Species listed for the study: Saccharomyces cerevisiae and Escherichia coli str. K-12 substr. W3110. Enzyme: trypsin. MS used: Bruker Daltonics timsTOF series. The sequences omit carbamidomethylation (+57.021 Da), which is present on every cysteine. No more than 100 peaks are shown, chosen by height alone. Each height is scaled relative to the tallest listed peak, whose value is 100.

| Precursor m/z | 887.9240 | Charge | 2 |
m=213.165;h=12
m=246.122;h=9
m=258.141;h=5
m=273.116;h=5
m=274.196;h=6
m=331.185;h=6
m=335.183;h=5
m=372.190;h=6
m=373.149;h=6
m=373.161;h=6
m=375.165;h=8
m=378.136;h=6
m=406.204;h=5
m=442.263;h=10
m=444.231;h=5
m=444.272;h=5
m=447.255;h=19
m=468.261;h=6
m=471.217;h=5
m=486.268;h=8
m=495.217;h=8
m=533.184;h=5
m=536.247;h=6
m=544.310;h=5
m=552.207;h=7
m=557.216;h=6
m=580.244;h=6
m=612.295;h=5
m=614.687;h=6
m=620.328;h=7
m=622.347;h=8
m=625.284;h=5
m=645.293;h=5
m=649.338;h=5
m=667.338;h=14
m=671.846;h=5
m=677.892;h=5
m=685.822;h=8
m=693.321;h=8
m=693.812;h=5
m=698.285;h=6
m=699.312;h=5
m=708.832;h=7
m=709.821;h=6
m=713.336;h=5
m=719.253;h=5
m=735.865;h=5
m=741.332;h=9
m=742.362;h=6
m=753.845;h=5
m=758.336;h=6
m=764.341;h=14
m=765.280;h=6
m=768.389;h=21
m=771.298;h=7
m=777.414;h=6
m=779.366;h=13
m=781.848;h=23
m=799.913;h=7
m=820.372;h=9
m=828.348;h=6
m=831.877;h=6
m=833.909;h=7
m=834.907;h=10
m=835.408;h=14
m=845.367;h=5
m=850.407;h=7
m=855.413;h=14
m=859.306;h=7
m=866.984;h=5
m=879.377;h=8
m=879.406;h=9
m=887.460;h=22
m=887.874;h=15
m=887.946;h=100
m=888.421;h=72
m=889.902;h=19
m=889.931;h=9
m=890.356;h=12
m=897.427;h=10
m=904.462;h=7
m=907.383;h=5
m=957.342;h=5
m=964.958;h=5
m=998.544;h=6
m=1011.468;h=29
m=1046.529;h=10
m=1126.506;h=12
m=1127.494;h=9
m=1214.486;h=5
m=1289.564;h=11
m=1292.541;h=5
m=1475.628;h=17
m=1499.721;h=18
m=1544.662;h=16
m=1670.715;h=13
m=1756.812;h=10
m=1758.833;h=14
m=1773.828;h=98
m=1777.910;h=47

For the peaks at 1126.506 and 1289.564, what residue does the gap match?
A difference of 163.058 is observed; it matches tyrosine (Y), residue mass 163.063.

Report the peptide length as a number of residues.
Its length is 15 residues.

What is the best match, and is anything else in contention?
{"LVSWYDNETGYSNKV": "probable"}

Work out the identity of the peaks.
447.26 is y4; 468.26 is b4-18; 486.27 is b4; 536.25 is int VSWY; 552.21 is int SWYD; 645.29 is y11^2+; 649.34 is b5; 667.34 is y6; 768.39 is y7; 781.85 is y13^2+; 820.37 is b14-18^2+; 879.41 is prec-17^2+; 897.43 is y8; 1011.47 is y9; 1126.51 is y10; 1289.56 is y11; 1475.63 is y12; 1544.66 is y13-18